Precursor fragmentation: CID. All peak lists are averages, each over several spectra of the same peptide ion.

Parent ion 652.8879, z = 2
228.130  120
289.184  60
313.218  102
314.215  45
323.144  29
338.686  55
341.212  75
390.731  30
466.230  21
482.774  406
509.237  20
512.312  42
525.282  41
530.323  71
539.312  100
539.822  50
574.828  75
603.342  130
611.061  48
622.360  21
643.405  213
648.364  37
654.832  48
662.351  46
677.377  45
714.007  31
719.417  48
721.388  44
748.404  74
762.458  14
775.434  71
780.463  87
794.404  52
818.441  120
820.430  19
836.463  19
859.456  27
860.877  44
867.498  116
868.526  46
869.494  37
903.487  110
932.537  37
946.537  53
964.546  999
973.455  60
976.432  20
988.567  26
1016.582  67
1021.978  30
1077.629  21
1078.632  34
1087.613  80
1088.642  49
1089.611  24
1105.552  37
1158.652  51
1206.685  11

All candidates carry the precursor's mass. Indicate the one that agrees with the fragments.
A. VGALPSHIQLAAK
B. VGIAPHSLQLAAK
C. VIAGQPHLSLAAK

Option: A; peptide: VGALPSHIQLAAK. Matched fragment ions of the b and y series: 20 for A, 15 for B and 9 for C.

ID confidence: secure
Identified fragments: y3+ 289.18; y5+ 530.32; y6+ 643.41; y7+ 780.46; y7++ 390.73; y8+ 867.50; y9+ 964.55; y9++ 482.77; y10+ 1077.63; y10++ 539.31; y11++ 574.83; y12++ 603.34; b3+ 228.13; b4+ 341.21; b7+ 662.35; b8+ 775.43; b9+ 903.49; b10+ 1016.58; b11+ 1087.61; b12+ 1158.65; y9-H2O+ 946.54; a4+ 313.22; a10+ 988.57; int SHIQ 466.23; y10++ 13C 539.82